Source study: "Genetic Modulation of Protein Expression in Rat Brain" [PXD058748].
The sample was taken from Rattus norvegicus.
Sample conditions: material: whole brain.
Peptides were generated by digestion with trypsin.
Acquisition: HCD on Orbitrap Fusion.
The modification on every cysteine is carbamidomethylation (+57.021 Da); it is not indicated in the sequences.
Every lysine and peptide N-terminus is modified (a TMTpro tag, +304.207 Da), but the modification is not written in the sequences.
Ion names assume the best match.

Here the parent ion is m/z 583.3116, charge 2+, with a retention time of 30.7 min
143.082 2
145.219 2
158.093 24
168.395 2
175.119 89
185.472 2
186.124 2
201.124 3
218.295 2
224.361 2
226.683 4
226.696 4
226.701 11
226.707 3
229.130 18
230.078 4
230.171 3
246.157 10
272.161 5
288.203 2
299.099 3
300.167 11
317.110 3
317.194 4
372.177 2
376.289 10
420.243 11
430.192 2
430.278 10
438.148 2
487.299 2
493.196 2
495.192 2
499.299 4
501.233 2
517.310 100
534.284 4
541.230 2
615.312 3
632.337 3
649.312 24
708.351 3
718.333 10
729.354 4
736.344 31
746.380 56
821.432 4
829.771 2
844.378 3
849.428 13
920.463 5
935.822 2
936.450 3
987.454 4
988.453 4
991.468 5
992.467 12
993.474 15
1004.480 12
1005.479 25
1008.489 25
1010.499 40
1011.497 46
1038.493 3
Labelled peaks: int(AA) = 143.08; y1-NH3 = 158.09; y1 = 175.12; int(SL) = 201.12; y2-NH3 = 229.13; int(ND) = 230.08; y2 = 246.16; int(SLA) = 272.16; int(NDS-H2O) = 299.10; y3-NH3 = 300.17; int(NDS) = 317.11; y3 = 317.19; b1 = 420.24; int(NDSL) = 430.19; y4 = 430.28; y5-H2O = 499.30; y5 = 517.31; b2 = 534.28; y6-NH3 = 615.31; y6 = 632.34; b3 = 649.31; a4 = 708.35; b4-H2O = 718.33; y7-NH3 = 729.35; b4 = 736.34; y7 = 746.38; a5 = 821.43; b5 = 849.43; b6 = 920.46
Rank 1: DNDSLAAR 0.99
Chemical formula: C41[13C]7H81N13[15N]2O18; Calculated monoisotopic mass: 1164.6060 Da; Cleavages seen: 7 of 7; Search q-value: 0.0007; Protein's organism: Rattus norvegicus; Measured neutral mass: 1164.609 Da; Residues the ladder does not order: none